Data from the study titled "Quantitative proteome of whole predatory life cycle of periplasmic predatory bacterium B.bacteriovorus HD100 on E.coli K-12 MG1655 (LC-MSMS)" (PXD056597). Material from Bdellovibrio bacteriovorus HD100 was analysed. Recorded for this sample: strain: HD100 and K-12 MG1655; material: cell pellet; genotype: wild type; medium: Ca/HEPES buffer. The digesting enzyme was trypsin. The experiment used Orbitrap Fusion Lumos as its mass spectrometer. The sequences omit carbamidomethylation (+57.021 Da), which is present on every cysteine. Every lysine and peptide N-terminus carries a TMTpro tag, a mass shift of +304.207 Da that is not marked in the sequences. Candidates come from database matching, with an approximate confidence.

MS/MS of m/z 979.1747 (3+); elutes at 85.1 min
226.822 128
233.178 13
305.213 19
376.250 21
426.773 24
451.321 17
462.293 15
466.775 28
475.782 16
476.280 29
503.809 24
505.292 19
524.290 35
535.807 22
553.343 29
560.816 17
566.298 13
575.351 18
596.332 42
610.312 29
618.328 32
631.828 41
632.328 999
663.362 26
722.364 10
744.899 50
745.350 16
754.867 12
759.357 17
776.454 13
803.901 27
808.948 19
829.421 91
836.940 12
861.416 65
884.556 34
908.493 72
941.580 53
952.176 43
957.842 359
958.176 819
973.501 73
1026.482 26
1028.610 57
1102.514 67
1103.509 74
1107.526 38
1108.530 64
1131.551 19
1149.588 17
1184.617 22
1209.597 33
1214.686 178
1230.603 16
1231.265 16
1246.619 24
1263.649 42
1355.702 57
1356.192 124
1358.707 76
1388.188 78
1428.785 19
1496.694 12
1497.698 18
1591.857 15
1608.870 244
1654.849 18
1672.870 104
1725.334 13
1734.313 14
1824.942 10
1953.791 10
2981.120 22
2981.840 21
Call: AESALRDTDPM[+15.9949]VDWSGPLVVLTSR
Match confidence: 99%
PTMs: oxidation on M11
Precursor error: -2.0 ppm
Share of listed intensity explained: 69%
Backbone bonds with an ion: 16 of 23
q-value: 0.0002
Taxon: Bdellovibrio bacteriovorus
Order not shown by the fragments: S3-A4, T8-D9, P10-M11, P17-L18, L21-R24
Peak identities: cleaved tag = 305.213; b(1) = 376.250; y(9)-H2O++ = 462.293; b(6)++ = 466.775; y(4) = 476.280; b(2) = 505.292; b(7)++ = 524.290; b(8)-NH3++ = 566.298; y(5) = 575.351; b(9)++ = 632.328; b(4) = 663.362; b(5) = 776.454; b(12)++ = 803.901; y(15)++ = 836.940; b(13)++ = 861.416; y(8) = 884.556; y(9) = 941.580; p-CH4SO+++ = 957.842; p-CH4SO+++ iso1 = 958.176; p-NH3+++ = 973.501; b(16)++ = 1026.482; y(10) = 1028.610; b(18)++ = 1131.551; y(11) = 1214.686; b(9)-NH3 = 1246.619; b(9) = 1263.649; y(13) = 1428.785; y(15)-CH4SO = 1608.870; y(15)-H2O = 1654.849; y(15) = 1672.870; y(17)-CH4SO = 1824.942